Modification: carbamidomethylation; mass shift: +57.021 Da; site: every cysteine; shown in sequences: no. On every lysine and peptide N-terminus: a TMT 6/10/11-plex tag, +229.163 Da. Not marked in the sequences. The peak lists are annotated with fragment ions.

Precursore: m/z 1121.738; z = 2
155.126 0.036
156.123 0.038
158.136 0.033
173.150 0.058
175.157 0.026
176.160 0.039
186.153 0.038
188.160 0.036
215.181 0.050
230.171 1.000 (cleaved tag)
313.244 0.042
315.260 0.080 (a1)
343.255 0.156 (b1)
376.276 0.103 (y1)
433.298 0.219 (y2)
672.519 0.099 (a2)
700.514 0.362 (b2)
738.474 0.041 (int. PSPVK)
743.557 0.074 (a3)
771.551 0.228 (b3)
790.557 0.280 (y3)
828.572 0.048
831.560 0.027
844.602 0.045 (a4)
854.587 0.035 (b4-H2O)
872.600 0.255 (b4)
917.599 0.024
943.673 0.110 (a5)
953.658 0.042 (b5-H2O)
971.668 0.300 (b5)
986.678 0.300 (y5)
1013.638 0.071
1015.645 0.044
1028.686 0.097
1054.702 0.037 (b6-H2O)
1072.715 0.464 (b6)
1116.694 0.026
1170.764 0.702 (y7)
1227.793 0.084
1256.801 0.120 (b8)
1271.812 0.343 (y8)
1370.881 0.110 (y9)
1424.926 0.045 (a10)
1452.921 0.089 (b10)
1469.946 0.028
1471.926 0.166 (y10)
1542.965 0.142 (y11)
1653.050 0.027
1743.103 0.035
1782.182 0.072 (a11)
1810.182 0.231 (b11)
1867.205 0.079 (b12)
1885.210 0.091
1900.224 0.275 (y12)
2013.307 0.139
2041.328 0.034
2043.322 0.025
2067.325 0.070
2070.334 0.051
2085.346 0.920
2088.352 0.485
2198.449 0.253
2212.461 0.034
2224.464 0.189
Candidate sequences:
- LKATVTPSPVKGK, probability 99%
Modified residues: only the fixed ones | Chemical formula: C92[13C]16H188N20[15N]4O25

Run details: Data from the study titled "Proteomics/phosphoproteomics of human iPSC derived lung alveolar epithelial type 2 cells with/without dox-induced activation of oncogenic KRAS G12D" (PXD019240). Biological source: Homo sapiens. Conditions of this sample: strain: iPSC line with NKX2-1 GFP and SFTPC tdTomato reporters; material: iPSC-derived alveolar epithelial type 2 cells; genotype: doxycycline-inducible KRAS G12D in AAVS1; extract: whole proteome; tmt mix: doxycycline vs vehicle. Protease: trypsin. Source instrument: Q Exactive HF-X. Fragments with a clear isotope pattern were recalculated as singly charged ions.